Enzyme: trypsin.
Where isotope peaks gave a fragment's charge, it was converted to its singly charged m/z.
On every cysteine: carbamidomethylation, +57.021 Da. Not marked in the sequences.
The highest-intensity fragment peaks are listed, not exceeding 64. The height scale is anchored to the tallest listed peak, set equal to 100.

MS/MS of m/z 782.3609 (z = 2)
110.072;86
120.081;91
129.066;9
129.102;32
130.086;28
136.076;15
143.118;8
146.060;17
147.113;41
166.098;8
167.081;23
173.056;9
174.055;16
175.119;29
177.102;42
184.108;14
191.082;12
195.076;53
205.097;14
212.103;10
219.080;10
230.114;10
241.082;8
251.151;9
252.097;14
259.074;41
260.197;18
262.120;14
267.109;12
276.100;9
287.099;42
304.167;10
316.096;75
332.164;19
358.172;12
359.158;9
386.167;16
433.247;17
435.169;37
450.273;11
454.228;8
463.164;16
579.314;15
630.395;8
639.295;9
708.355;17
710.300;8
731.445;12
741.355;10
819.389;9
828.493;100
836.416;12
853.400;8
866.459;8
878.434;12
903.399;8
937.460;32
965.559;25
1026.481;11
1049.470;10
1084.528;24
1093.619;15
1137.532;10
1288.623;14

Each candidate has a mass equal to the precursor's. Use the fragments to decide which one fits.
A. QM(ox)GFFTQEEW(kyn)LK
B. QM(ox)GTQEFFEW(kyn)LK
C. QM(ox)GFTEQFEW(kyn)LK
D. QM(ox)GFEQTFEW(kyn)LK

Candidate A, QM(ox)GFFTQEEW(kyn)LK. Matched b and y ions per candidate: 10 for A, 6 for B, 7 for C and 7 for D.

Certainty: 0.90
Assigned peaks:
147.113 → y1
260.197 → y2
450.273 → y3
579.314 → y4
708.355 → y5
836.416 → y6
937.460 → y7
1084.528 → y8
1288.623 → y10
276.100 → b2
129.102 → y1-H2O
130.086 → y1-NH3
433.247 → y3-NH3
819.389 → y6-NH3
212.103 → b2-CH4SO
259.074 → b2-NH3
316.096 → b3-NH3
463.164 → b4-NH3
710.300 → b6-H2O
359.158 → internal TQE
120.081 → immonium F